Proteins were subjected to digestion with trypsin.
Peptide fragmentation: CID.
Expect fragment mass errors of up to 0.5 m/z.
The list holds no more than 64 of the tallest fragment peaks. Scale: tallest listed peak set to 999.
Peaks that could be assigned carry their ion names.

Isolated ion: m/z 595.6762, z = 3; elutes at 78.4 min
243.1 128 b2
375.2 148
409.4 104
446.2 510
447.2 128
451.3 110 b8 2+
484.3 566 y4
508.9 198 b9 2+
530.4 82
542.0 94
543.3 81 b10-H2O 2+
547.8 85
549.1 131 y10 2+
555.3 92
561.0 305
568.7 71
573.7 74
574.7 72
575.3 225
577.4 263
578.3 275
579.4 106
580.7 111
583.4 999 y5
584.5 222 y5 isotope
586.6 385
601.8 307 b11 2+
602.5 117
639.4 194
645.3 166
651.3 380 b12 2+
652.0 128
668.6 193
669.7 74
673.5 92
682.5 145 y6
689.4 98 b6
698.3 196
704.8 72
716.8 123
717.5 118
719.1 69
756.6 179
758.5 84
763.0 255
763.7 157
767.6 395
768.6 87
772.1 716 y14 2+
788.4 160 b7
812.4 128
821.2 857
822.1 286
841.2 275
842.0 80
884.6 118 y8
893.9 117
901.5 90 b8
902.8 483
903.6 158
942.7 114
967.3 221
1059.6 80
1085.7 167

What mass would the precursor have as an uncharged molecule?
1784.007 Da, calculated as (m/z − 1.00728) × 3.

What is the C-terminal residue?
Arginine, R.

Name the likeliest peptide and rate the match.
IEPVSYVIDSVVPVIR (prob. 99%)

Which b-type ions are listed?
b2, b6, b7, b8, b9, b11 and b12.